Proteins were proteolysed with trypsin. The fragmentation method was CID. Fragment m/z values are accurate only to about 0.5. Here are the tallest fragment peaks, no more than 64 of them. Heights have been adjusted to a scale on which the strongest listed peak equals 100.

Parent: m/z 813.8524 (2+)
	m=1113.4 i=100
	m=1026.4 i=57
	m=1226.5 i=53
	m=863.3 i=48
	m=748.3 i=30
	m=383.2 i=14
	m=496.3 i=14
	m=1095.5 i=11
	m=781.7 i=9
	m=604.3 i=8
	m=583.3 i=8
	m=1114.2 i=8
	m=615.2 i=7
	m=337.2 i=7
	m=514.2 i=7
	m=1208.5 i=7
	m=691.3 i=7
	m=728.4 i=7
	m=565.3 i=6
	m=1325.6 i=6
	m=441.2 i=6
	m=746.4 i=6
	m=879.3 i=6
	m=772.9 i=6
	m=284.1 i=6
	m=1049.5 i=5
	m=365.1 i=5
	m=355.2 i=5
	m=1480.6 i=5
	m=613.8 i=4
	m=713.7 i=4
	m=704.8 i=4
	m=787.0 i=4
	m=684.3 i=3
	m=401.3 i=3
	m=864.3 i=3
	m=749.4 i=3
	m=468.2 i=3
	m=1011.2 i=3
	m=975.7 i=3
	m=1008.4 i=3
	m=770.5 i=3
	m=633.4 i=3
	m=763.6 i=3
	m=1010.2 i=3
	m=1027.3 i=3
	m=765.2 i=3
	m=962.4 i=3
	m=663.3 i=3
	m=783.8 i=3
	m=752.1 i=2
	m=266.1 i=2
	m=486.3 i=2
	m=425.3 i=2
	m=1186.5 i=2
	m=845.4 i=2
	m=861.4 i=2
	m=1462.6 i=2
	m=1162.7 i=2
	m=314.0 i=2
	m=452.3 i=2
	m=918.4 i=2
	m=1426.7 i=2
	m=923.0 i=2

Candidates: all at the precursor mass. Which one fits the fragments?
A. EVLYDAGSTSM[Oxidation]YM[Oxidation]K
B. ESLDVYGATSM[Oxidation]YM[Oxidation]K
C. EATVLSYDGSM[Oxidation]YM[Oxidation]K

C, sequence EATVLSYDGSM[Oxidation]YM[Oxidation]K.

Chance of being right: 99%
Fragment ions: 284.1 b3-H2O, 383.2 b4-H2O, 401.3 b4, 486.3 a5, 496.3 b5-H2O, 514.2 b5, 583.3 b6-H2O, 604.3 y4, 613.8 y10++, 663.3 y11++, 691.3 y5, 746.4 b7-H2O, 748.3 y6, 845.4 y7-H2O, 861.4 b8-H2O, 863.3 y7, 864.3 y7 13C, 879.3 b8, 918.4 b9-H2O, 1008.4 y8-H2O, 1026.4 y8, 1027.3 y8 13C, 1095.5 y9-H2O, 1113.4 y9, 1114.2 y9 13C, 1208.5 y10-H2O, 1226.5 y10, 1325.6 y11, 1426.7 y12, 1462.6 b13-H2O